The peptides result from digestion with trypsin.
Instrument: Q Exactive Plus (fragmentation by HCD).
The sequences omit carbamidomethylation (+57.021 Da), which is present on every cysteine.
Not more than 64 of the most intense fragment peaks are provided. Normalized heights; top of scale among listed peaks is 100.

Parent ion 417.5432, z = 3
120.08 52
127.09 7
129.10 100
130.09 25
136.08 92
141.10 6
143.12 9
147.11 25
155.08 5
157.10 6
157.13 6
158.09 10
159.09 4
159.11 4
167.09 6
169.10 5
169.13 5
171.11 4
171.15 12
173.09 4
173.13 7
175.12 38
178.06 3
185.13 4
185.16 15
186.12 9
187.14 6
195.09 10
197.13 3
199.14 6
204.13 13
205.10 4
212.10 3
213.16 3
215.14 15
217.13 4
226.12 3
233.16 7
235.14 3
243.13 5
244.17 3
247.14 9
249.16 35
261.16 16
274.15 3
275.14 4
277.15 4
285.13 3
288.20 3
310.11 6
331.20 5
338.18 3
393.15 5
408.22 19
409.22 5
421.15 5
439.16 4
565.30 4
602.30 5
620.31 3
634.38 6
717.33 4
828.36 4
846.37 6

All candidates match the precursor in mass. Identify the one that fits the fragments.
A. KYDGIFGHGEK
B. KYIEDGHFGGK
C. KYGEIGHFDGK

Option B: KYIEDGHFGGK. b and y ions matched in the spectrum: 2 for A, 7 for B and 2 for C.

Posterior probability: 99%
Annotated peaks:
* 120.08 = Imm-F
* 129.10 = y1-H2O
* 130.09 = y1-NH3
* 136.08 = Imm-Y
* 147.11 = y1
* 186.12 = y2-H2O
* 204.13 = y2
* 261.16 = y3
* 274.15 = b2-H2O
* 275.14 = b2-NH3
* 310.11 = internal-DGH
* 408.22 = y4
* 602.30 = y6
* 717.33 = y7
* 828.36 = y8-H2O
* 846.37 = y8